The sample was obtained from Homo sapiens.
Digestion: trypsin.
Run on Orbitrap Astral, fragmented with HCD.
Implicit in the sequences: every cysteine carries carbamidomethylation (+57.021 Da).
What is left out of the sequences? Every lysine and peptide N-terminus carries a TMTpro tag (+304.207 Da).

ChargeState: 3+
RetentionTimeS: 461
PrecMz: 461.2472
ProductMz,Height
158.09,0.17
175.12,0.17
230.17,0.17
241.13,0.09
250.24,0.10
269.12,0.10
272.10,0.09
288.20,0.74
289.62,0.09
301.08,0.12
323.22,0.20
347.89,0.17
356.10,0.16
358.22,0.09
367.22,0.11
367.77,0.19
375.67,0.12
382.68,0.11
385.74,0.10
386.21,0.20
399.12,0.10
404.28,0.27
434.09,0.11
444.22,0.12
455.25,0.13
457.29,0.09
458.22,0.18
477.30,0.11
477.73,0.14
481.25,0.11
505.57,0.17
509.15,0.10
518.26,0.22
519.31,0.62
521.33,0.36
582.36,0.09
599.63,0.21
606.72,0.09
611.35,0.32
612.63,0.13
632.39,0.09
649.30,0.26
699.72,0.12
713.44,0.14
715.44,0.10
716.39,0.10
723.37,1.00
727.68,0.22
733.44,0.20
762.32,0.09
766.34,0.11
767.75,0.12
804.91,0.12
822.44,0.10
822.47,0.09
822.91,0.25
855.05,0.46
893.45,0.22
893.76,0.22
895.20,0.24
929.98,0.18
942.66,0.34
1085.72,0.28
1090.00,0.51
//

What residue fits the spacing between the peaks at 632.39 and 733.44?
Peak-to-peak difference 101.05; matches threonine (T), residue mass 101.05.

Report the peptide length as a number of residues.
It has 9 residues.

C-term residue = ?
R = arginine.

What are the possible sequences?
1. VDLTMDDIR | 0.99

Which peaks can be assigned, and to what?
158.09 y1-NH3 | 175.12 y1 | 288.20 y2 | 375.67 y6++ | 386.21 y3-NH3 | 404.28 b1 | 455.25 parent-H2O+++ | 518.26 y4 | 519.31 b2 | 632.39 b3 | 649.30 y5 | 715.44 b4-H2O | 733.44 b4

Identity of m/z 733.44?
The peak at m/z 733.44 is assigned to b4, which represents the first 4 residues (VDLT), charge 1+.

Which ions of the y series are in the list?
y1, y2, y4, y5 and y6.